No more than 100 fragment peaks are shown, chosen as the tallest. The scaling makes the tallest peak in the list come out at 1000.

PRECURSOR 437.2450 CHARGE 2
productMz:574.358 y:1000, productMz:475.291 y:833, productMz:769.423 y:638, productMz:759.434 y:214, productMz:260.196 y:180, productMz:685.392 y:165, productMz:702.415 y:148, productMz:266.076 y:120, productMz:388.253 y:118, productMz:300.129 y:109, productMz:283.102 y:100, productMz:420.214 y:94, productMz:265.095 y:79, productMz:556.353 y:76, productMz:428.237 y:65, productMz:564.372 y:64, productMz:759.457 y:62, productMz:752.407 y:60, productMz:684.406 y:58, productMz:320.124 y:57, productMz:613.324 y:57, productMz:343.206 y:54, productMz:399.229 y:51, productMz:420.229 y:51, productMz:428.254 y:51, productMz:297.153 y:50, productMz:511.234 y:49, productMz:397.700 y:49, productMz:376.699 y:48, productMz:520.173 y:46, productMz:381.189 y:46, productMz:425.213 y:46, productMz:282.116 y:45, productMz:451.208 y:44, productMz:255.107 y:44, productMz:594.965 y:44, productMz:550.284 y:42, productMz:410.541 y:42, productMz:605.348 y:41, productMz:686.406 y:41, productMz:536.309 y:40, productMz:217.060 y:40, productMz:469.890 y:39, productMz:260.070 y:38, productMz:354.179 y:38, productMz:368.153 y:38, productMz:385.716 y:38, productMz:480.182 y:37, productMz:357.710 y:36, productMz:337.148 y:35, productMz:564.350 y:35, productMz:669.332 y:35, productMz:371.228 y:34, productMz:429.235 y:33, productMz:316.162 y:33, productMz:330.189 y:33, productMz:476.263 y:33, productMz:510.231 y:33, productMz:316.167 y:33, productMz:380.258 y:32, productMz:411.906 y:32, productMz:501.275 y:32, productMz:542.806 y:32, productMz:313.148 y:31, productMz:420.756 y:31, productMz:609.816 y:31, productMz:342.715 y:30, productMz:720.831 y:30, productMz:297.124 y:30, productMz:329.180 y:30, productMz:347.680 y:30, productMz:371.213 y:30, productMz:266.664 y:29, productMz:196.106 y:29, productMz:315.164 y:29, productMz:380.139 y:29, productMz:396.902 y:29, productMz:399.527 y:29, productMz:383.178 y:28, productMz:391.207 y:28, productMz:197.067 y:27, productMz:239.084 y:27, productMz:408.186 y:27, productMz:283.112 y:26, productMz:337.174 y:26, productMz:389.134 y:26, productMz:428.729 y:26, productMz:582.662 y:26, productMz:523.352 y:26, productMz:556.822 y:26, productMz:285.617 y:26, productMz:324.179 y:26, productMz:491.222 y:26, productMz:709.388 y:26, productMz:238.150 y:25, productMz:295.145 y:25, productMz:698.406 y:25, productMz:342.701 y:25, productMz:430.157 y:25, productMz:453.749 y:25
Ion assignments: 260.20 is y2 +LK, 388.25 is y3 +Q, 475.29 is y4 +S, 238.15 is y4++, 574.36 is y5 +V, 702.42 is y6 +Q, 759.43 is y7 +G, 300.13 is b3 +NGQ, 371.23 is y3-NH3, 556.35 is y5-H2O, 684.41 is y6-H2O, 685.39 is y6-NH3, 342.70 is y6-H2O++, 371.21 is y7-H2O++, 282.12 is b3-H2O, 283.10 is b3-NH3, 381.19 is b4-H2O, 428.24 is precursor-H2O++, 428.73 is precursor-NH3++, 297.15 is int QVS-H2O, 315.16 is int QVS, 329.18 is int SQL, 428.25 is int VSQL
Ranked matches: {"NGQVSQLK": "99%"}
PTMs: none; Elemental formula: C36H64N12O13; Calculated mass: 872.4716 Da; Explained intensity: 49%; Residues the ladder does not order: L7-K8

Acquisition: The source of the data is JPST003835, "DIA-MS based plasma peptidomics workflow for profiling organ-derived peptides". Source species: Mus musculus. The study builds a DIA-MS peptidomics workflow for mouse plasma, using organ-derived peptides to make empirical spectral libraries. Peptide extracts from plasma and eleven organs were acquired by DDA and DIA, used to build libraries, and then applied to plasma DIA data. Sample conditions: material: muscle; extract: endogenous peptide extract. The spectra come from peptides that were not subjected to protease digestion. Spectrometer: timsTOF HT.